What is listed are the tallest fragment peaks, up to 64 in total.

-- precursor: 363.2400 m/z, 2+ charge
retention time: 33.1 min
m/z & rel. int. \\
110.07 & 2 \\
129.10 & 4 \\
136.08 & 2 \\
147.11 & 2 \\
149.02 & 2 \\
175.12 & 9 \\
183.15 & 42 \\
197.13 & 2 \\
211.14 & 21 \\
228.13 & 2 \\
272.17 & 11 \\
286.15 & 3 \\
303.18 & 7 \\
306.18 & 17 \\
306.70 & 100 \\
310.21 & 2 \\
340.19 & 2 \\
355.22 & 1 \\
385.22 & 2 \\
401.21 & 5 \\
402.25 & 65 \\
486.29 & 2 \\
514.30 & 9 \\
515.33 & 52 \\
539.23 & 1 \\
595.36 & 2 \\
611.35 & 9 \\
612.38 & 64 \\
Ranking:
* IPLVAGR: 90%
Modifications: none
Formula: C33H60N10O8
Error: +8.1 ppm
Order not shown by the fragments: A5-G6
Ions assigned:
  306.70 y6^2+
  402.25 y4
  612.38 y6
  515.33 y5
  183.15 a2
  211.14 b2
  175.12 y1
  303.18 y3
  286.15 y3-NH3
  310.21 internal PLV
  385.22 y4-NH3
  595.36 y6-NH3
  228.13 internal VAG

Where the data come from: Source organism: Homo sapiens. How were the ions fragmented? By HCD.